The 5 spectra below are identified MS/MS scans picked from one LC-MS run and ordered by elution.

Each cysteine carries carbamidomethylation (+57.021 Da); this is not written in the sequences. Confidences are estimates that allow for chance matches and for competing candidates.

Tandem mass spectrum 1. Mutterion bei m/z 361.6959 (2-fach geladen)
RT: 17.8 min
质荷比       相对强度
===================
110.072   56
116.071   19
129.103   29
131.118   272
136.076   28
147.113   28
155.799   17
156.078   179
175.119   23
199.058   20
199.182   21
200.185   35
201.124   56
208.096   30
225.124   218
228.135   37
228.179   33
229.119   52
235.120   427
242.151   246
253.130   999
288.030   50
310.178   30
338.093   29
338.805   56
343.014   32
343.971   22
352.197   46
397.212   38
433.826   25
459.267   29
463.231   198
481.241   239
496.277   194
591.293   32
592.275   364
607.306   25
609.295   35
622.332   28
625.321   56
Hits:
1) LQEVPH (99%)
Error: +1.9 ppm | Observed mass: 721.377 Da | Residues the ladder does not order: none
Fragment ions: 156.078: y1, 253.130: y2, 352.197: y3, 481.241: y4, 609.295: y5, 242.151: b2, 235.120: y2-H2O, 463.231: y4-H2O, 591.293: y5-H2O, 592.275: y5-NH3, 225.124: b2-NH3, 201.124: internal-EV-CO, 229.119: internal-EV, 110.072: Imm-H

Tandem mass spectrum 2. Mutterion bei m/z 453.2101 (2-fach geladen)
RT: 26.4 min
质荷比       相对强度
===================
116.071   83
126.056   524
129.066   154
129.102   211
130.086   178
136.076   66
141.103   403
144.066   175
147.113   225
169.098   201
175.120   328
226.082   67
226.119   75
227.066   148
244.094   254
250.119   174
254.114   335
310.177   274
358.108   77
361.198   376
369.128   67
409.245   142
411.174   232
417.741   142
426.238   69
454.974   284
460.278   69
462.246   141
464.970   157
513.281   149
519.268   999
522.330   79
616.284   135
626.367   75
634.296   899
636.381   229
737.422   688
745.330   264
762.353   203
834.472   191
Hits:
1) [+42.0106]-TQDGTWR (99%)
Error: +1.9 ppm | Protein: Cell division cycle-associated protein 4 (CDCA4, Q9BXL8) | Organism: Homo sapiens | Observed mass: 904.406 Da | Residues the ladder does not order: none
Fragment ions: 175.120: y1, 361.198: y2, 462.246: y3, 519.268: y4, 634.296: y5, 762.353: y6, 144.066: b1, 616.284: y5-H2O, 745.330: y6-NH3, 254.114: b2-H2O, 116.071: a1, 244.094: internal-QD

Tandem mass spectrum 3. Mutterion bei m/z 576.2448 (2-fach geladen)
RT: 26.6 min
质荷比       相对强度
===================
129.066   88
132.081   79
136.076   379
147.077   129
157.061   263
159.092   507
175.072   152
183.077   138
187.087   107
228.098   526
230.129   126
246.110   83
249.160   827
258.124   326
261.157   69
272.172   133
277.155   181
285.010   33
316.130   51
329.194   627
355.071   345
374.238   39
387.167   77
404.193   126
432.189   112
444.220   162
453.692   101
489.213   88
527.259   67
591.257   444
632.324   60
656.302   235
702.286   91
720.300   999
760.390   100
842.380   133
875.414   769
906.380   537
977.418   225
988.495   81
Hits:
1) SSAWEM[+15.9949]DGPR (99%)
Error: +3.2 ppm | Protein: Cell division cycle-associated protein 4 (CDCA4, Q9BXL8) | Organism: Homo sapiens | Observed mass: 1150.475 Da | Residues the ladder does not order: P9-R10
Fragment ions: 272.172: y2, 329.194: y3, 444.220: y4, 591.257: y5, 720.300: y6, 906.380: y7, 453.692: y7^2+, 977.418: y8, 489.213: y8^2+, 175.072: b2, 246.110: b3, 432.189: b4, 527.259: y5-CH4SO, 656.302: y6-CH4SO, 702.286: y6-H2O, 842.380: y7-CH4SO, 157.061: b2-H2O, 228.098: b3-H2O, 147.077: a2, 404.193: a4, 230.129: internal-AW-CO, 258.124: internal-AW, 316.130: internal-WE, 387.167: internal-AWE, 159.092: Imm-W

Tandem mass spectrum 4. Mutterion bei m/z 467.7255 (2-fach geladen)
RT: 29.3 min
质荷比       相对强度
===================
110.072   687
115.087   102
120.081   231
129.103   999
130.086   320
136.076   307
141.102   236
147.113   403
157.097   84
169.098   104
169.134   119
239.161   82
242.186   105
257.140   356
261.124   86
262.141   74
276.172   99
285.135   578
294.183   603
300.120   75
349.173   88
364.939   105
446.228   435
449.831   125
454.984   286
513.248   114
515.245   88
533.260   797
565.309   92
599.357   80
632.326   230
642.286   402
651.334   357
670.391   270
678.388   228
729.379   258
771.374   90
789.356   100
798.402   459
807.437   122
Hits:
1) [+42.0106]-YPVSPSDK (90%)
Error: -8.5 ppm | Protein: Isoleucine--tRNA ligase, cytoplasmic (IARS1, P41252) | Organism: Homo sapiens | Observed mass: 933.436 Da | Residues the ladder does not order: none
Fragment ions: 147.113: y1, 262.141: y2, 349.173: y3, 446.228: y4, 533.260: y5, 632.326: y6, 729.379: y7, 129.103: y1-H2O, 130.086: y1-NH3, 515.245: y5-H2O, 300.120: internal-PSD, 136.076: Imm-Y

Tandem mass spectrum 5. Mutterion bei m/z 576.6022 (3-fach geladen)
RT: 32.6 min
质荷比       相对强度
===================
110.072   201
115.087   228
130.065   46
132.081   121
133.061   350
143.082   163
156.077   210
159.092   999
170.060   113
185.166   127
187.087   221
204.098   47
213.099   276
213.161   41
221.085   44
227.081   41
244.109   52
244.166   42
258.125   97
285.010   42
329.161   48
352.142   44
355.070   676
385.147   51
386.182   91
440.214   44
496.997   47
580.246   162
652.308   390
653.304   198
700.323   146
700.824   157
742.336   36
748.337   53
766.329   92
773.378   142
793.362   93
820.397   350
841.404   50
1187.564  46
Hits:
1) AAWGQEGAHPAPGLGDGH (90%)
Error: +2.1 ppm | Protein: Cell division cycle-associated protein 4 (CDCA4, Q9BXL8) | Organism: Homo sapiens | Observed mass: 1726.785 Da | Residues the ladder does not order: Q5-H9, P10-A11, P12-L14, G15-D16
Fragment ions: 156.077: y1, 213.099: y2, 385.147: y4, 652.308: y7, 820.397: y9, 700.323: y15^2+, 793.362: y16^2+, 143.082: b2, 329.161: b3, 386.182: b4, 115.087: a2, 244.109: internal-WG, 258.125: internal-AW, 440.214: internal-PGLGD, 110.072: Imm-H, 159.092: Imm-W, 700.824: y15^2+ 13C

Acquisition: Species: Homo sapiens. Note that fragmentation was by HCD.